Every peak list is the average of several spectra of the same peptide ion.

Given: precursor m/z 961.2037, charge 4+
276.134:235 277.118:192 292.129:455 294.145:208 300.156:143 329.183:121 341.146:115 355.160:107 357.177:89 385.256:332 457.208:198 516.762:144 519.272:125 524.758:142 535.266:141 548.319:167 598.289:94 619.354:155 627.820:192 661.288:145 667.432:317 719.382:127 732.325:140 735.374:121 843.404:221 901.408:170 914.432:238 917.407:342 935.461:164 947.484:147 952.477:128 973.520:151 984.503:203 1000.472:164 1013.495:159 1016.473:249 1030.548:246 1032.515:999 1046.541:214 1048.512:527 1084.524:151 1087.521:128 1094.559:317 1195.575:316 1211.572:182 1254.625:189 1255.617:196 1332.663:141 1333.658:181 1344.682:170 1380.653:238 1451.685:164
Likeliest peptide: AEVM(ox)DVANAVLDGTDAVMLSAETAAGQYPSETVAAMAR
Reliability: very likely
Modifications: oxidation on M4; Explained intensity: 34%; Bond coverage: 12 of 37; Order taken from the database: A1-V3, M4-V6, N8-A9, L11-A24, G26-Q27, S30-E31, T32-V33, A34-R38
Interpreted peaks:
m/z 1032.515: y10
m/z 917.407: b9
m/z 1195.575: y11
m/z 1016.473: b10
m/z 1380.653: y13
m/z 1211.572: y24-H2O++
m/z 1451.685: y14
m/z 935.461: y9
m/z 661.288: b6
m/z 516.762: y10++
m/z 300.156: b3
m/z 732.325: b7
m/z 952.477: b10-CH4SO
m/z 719.382: y7
m/z 519.272: y5
m/z 598.289: y11++

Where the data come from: Biological source: Escherichia coli. Method used for fragmentation: HCD.